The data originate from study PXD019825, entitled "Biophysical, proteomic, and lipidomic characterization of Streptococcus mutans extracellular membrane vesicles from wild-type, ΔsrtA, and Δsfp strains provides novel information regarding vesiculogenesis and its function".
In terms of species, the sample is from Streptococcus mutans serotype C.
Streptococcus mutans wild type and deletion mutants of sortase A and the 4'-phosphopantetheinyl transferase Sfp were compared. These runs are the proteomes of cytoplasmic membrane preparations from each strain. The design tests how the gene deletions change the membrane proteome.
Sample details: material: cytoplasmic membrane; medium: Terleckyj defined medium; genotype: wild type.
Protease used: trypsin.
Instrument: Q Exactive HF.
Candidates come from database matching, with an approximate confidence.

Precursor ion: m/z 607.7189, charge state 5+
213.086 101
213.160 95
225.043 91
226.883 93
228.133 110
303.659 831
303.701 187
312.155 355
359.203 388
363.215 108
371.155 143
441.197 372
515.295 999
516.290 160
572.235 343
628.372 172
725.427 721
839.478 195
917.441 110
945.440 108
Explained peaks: y3+ +PSR = 359.203; y5+ +GV = 515.295; y6+ +L = 628.372; y7+ +P = 725.427; y7++ = 363.215; y8+ +N = 839.478; b2+ +IV = 213.160; internal PD = 213.086; internal LN = 228.133; internal PVD = 312.155; internal PDGT = 371.155; internal PVED = 441.197; internal PVEDM = 572.235
Proposed peptide: IVPVEDMPYLPDGTPVDIMLNPLGVPSR, 0.60
Observed mass: 3033.558 Da